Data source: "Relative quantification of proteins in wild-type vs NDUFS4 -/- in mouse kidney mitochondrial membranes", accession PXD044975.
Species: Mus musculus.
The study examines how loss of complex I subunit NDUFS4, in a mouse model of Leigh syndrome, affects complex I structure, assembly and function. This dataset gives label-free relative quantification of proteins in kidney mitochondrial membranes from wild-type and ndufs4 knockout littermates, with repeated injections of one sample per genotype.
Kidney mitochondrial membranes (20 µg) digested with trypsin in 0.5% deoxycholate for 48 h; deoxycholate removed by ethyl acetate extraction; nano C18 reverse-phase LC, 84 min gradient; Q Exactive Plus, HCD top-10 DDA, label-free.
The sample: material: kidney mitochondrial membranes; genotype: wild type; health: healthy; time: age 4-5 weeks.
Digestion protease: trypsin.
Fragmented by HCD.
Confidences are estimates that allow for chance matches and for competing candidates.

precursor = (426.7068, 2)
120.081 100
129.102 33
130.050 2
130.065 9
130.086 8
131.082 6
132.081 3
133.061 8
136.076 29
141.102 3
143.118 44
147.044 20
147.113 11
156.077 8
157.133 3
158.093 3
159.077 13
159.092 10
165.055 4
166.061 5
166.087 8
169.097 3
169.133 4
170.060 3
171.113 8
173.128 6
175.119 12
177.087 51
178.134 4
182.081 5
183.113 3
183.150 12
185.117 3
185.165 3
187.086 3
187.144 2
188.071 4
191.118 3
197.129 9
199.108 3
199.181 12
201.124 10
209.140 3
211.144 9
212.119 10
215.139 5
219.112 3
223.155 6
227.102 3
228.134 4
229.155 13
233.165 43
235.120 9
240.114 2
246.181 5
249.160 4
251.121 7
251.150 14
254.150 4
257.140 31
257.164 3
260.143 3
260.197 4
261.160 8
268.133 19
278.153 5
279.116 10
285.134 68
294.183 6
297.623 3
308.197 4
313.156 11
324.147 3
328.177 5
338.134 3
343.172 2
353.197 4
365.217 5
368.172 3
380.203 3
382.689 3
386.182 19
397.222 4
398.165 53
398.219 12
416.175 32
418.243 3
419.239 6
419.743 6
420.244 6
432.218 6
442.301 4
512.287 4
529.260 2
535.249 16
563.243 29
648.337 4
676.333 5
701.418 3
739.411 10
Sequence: HFMFLSA
Probability correct: 80%
Neutral mass: 851.399 Da
Peaks accounted for: 120.081 imm(F), 159.077 y2-H2O, 177.087 y2, 257.140 a2, 285.134 b2, 398.165 b3-H2O, 416.175 b3, 535.249 a4, 563.243 b4, 648.337 a5, 676.333 b5